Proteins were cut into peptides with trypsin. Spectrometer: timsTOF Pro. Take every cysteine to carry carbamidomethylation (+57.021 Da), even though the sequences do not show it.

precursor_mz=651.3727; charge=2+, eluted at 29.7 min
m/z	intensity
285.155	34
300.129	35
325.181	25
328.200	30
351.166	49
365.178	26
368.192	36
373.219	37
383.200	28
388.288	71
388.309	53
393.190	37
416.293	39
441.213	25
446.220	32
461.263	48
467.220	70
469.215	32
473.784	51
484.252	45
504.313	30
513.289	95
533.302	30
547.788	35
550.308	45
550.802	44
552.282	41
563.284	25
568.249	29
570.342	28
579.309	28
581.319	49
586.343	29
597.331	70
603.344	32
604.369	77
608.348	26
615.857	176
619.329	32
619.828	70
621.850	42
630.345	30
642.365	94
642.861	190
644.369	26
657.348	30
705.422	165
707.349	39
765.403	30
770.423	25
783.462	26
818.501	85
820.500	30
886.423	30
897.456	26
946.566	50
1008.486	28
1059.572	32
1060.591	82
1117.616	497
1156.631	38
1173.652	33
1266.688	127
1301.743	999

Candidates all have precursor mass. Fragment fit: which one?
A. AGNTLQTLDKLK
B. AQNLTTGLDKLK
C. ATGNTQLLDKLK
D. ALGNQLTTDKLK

Candidate D: ALGNQLTTDKLK.

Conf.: 0.99
Fragment assignments: 285.155: internal LGN; 300.129: internal GNQ; 388.288: y3; 467.220: b5-NH3; 473.784: y8++; 484.252: b5; 550.308: y10-H2O++; 550.802: y10-NH3++; 597.331: b6; 604.369: y5; 615.857: y11++; 642.365: parent-H2O++; 642.861: parent-NH3++; 705.422: y6; 818.501: y7; 946.566: y8; 1060.591: y9; 1117.616: y10; 1301.743: parent